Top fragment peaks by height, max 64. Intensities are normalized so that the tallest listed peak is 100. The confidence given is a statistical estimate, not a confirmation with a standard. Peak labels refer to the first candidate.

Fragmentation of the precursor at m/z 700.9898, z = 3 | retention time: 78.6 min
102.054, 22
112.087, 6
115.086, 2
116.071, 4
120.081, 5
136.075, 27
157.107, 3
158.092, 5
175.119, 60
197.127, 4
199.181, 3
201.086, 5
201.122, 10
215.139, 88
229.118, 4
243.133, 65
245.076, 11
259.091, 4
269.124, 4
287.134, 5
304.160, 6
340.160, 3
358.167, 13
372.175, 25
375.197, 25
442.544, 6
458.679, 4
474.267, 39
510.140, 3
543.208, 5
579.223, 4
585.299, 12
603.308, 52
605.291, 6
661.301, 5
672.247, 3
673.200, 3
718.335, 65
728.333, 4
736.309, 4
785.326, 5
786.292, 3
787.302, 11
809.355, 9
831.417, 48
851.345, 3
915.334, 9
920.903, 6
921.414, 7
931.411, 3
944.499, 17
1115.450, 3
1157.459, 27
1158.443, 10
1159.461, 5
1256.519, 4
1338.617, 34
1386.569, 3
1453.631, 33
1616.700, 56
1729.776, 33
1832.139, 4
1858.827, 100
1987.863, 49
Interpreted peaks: imm(E) 102.054 | imm(R-NH3) 112.087 | imm(Y) 136.075 | y(1)-H2O 157.107 | y(1)-NH3 158.092 | y(1) 175.119 | internal-EA 201.086 | internal-LD-CO 201.122 | a(2) 215.139 | internal-LD 229.118 | b(2) 243.133 | internal-DE 245.076 | internal-EE 259.091 | y(2)-NH3 287.134 | y(2) 304.160 | y(3)-NH3 358.167 | b(3) 372.175 | y(3) 375.197 | y(4) 474.267 | y(5)-H2O 585.299 | y(5) 603.308 | y(11)^2 605.291 | y(12)-NH3^2 661.301 | y(6) 718.335 | y(7) 831.417 | y(16)-H2O^2 920.903 | y(16)-NH3^2 921.414 | y(8) 944.499 | b(10) 1157.459 | y(12) 1338.617 | y(13) 1453.631 | y(14) 1616.700 | y(15) 1729.776 | y(16) 1858.827 | y(17) 1987.863
Best hit: LEELYDEAGDILDEVAER + a sodium ion in place of a proton (+21.982 Da) (site open)
ID confidence: strong
Competing matches: none
Observed mass: 2099.948 Da

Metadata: Sample details: material: cell pellet. Enzyme used for proteolysis: trypsin. These spectra were measured on Q Exactive.